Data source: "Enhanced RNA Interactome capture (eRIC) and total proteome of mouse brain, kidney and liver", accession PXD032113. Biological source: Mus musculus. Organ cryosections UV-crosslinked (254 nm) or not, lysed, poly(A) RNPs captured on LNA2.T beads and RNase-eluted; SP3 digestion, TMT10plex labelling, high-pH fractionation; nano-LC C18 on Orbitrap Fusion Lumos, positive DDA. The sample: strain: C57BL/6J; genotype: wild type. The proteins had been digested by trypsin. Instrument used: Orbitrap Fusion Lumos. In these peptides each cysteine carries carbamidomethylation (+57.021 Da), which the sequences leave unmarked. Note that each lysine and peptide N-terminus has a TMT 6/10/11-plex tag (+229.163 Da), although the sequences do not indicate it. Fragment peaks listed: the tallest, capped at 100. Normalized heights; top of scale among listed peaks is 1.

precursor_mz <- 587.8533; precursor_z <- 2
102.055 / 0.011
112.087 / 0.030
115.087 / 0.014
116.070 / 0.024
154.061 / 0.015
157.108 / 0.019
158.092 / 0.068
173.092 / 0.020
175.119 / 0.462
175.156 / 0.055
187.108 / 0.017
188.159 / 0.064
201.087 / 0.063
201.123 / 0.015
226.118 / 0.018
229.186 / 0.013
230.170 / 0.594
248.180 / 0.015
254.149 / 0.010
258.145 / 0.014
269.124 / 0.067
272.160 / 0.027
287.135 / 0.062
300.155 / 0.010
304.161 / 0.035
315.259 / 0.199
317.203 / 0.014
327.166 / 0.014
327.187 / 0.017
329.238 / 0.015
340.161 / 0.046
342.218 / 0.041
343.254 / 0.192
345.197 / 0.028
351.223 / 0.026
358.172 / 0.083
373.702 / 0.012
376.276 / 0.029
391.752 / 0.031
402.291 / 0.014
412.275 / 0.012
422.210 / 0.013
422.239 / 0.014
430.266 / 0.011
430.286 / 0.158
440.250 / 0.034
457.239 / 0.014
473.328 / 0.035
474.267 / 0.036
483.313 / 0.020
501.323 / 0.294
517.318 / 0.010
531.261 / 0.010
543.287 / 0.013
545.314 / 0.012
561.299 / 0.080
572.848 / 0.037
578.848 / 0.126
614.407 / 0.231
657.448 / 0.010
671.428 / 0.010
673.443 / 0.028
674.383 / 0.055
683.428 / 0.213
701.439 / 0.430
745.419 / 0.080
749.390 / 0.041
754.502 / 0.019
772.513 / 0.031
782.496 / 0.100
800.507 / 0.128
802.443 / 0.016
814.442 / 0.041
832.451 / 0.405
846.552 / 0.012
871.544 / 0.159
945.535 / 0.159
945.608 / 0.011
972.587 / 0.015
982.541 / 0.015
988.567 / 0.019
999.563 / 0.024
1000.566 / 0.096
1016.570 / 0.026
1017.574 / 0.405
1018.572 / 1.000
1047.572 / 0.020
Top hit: ISAISVAER
Match probability: 99%
Other contenders: none in contention
Mods: only the fixed ones
Monoisotopic mass: 1173.6920 Da
Intensity explained: 64%
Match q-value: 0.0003
Precursor neutral mass: 1173.692 Da
Fragment ions: E immonium at 102.06 | R-NH3 immonium at 112.09 | y1-H2O at 157.11 | y1-NH3 at 158.09 | AE-CO internal at 173.09 | y1 at 175.12 | SV internal at 187.11 | AE internal at 201.09 | IS internal at 201.12 | whole tag at 230.17 | SAI-H2O internal at 254.15 | SVA internal at 258.15 | SAI internal at 272.16 | y2-NH3 at 287.14 | VAE internal at 300.16 | y2 at 304.16 | a1 at 315.26 | b1 at 343.25 | y3-NH3 at 358.17 | a2 at 402.29 | b2-H2O at 412.28 | b2 at 430.29 | y4-NH3 at 457.24 | a3 at 473.33 | y4 at 474.27 | b3-H2O at 483.31 | b3 at 501.32 | y5-H2O at 543.29 | y5 at 561.30 | precursor-H2O(2+) at 578.85 | b4 at 614.41 | a5 at 673.44 | y6 at 674.38 | b5-H2O at 683.43 | b5 at 701.44 | y7 at 745.42 | a6 at 772.51 | b6-H2O at 782.50 | b6 at 800.51 | y8-H2O at 814.44 | y8 at 832.45 | b7 at 871.54